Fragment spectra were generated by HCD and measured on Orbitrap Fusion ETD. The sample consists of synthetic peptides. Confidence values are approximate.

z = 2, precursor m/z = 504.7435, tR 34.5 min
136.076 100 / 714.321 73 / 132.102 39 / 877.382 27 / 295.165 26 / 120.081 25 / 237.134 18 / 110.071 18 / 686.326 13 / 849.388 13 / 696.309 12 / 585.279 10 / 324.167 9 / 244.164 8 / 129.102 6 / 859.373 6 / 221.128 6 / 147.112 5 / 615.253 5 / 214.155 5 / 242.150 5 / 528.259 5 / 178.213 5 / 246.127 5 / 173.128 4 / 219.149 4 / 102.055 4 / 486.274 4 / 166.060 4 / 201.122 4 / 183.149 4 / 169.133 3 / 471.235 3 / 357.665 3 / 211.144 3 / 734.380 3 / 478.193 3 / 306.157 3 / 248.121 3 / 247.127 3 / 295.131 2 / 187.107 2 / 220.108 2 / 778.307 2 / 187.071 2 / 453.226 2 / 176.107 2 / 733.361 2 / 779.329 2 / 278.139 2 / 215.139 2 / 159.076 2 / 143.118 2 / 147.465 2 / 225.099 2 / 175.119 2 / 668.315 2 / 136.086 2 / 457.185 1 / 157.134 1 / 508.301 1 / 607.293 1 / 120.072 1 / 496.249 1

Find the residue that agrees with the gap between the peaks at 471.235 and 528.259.
Delta = 57.024; match: glycine (G) (residue mass 57.021).

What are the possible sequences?
VHSFGGEYL
Reliability: 0.99

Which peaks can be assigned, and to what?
{"102.055": "imm(E)", "110.071": "imm(H)", "120.081": "imm(F)", "132.102": "y1", "136.076": "imm(Y)", "159.076": "internal GE-CO", "187.071": "internal GE", "225.099": "internal HS", "237.134": "b2", "295.165": "y2", "306.157": "b3-H2O", "324.167": "b3", "357.665": "b7 2+", "453.226": "b4-H2O", "471.235": "b4", "528.259": "b5", "585.279": "b6", "686.326": "a7", "696.309": "b7-H2O", "714.321": "b7", "849.388": "a8", "859.373": "b8-H2O", "877.382": "b8"}

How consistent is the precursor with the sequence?
The mass error is +1.2 ppm, as the calculated m/z is 504.7429.

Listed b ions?
b2, b3, b4, b5, b6, b7 and b8.

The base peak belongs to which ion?
The signal at m/z 136.076 is annotated imm(Y): the immonium ion of tyrosine.